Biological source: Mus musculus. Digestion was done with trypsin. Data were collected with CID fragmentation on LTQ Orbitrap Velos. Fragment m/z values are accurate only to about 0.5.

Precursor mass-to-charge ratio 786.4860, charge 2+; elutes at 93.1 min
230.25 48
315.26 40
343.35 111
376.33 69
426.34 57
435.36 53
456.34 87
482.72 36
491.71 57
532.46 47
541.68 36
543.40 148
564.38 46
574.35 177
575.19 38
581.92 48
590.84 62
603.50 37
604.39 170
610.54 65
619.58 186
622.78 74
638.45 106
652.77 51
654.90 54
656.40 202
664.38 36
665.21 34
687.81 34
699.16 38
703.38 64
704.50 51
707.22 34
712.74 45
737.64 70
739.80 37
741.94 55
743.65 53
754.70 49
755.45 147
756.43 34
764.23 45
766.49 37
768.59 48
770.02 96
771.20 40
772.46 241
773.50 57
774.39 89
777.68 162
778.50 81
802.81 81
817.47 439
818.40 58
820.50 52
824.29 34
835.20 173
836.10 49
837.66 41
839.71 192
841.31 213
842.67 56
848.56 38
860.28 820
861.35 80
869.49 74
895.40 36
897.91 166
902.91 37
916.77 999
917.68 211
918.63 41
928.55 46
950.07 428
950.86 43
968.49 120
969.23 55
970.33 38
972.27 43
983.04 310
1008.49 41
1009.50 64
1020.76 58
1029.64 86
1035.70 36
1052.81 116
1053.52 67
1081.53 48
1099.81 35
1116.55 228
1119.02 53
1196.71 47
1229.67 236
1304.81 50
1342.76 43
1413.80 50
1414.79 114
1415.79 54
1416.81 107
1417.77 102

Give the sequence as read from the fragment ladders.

Precursor record: m/z 786.4860 | charge 2+ | neutral mass 1570.957 Da.

y series read C-terminus first; origin at water plus a proton (19.018):
y1 376.33: +357.31 = K(+229.16)
y2 604.39: +228.06 = C(+125.05)
y3 703.38: +98.99 = V
y4 817.47: +114.09 = N
y5 916.77: +99.30 = V
y6 1029.64: +112.87 = L/I
y7 1116.55: +86.91 = S
y8 1229.67: +113.12 = L/I
Beyond the last y ion, up to the whole peptide (MH+): 342.29 = L/I with the terminal +229.16

Beginning at a proton (1.007), read the b ions from the N-terminus:
b1 343.35: +342.34 = L/I with the terminal +229.16
b2 456.34: +112.99 = L/I
b3 543.40: +87.06 = S
b4 656.40: +113.00 = L/I
b5 755.45: +99.05 = V
b6 869.49: +114.04 = N
b7 968.49: +99.00 = V
b8 1196.71: +228.22 = C(+125.05)
Gap between the last b ion and the whole peptide (MH+, less water): 357.24 = K(+229.16)

Sequence matched: [+229.1629]-LLSIVNVC[+125.0477]K[+229.1629] (theoretical mass 1570.952 Da). Note that the steps do not separate L from I.

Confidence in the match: 99%
Assigned peaks: a1+ 315.26 | b1+ 343.35 | y1+ 376.33 | b2+ 456.34 | b3+ 543.40 | y2+ 604.39 | b4-H2O+ 638.45 | b4+ 656.40 | y3+ 703.38 | b5-H2O+ 737.64 | b5+ 755.45 | b5+ 13C 756.43 | p-H2O++ 777.68 | y4+ 817.47 | y4+ 13C 818.40 | b6+ 869.49 | y5+ 916.77 | y5+ 13C 917.68 | b7+ 968.49 | y6+ 1029.64 | y7+ 1116.55 | b8+ 1196.71 | y8+ 1229.67